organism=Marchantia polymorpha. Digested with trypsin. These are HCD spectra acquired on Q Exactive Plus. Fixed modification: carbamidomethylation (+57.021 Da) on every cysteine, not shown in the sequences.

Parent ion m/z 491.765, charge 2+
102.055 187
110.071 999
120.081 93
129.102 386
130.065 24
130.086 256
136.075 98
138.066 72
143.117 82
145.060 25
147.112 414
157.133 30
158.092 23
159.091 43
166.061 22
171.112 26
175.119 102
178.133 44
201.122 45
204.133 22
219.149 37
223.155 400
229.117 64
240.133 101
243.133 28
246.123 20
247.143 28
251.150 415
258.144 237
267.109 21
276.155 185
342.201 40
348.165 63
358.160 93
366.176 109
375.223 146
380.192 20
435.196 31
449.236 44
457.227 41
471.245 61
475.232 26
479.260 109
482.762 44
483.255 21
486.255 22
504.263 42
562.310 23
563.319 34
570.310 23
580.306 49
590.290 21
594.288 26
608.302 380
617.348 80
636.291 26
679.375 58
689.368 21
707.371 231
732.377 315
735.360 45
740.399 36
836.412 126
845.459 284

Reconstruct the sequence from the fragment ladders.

The neutral mass is 981.515 Da for the 2+ precursor at m/z 491.765.

y series, read from the C-terminus, beginning at water plus a proton (19.018):
y1 147.112: +128.094 = K
y2 276.155: +129.043 = E
y3 375.223: +99.068 = V
y4 504.263: +129.040 = E
y5 617.348: +113.085 = L/I
y6 732.377: +115.029 = D
y7 845.459: +113.082 = L/I
From the final y ion to the whole peptide (MH+): 137.06 = H

Stepping through the b ions from the N-terminus, beginning from a proton (1.007):
b2 251.150: +250.143 = maybe H + L/I; order not shown
b3 366.176: +115.026 = D
b4 479.260: +113.084 = L/I
b5 608.302: +129.042 = E
b6 707.371: +99.069 = V
b7 836.412: +129.041 = E
Whole peptide (MH+, less water) minus the last b ion: 128.10 = K

Matched peptide: HLDLEVEK. Calculated mass: 981.513 Da. Telling L from I takes more than these masses.

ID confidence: secure
What each peak is: imm(E) 102.06; imm(H) 110.07; y1-H2O+ 129.10; y1-NH3+ 130.09; y1+ 147.11; internal-LD-CO 201.12; a2+ 223.16; internal-LD 229.12; b4++ 240.13; internal-LE 243.13; b2+ 251.15; y2-H2O+ 258.14; y2+ 276.16; internal-LDL 342.20; b3-H2O+ 348.17; internal-DLE 358.16; b3+ 366.18; y3+ 375.22; internal-DLEV 457.23; internal-LDLE 471.25; b4+ 479.26; p-H2O++ 482.76; y4-H2O+ 486.26; y4+ 504.26; a5+ 580.31; b5-H2O+ 590.29; b5+ 608.30; y5+ 617.35; a6+ 679.38; b6+ 707.37; y6+ 732.38; b7+ 836.41; y7+ 845.46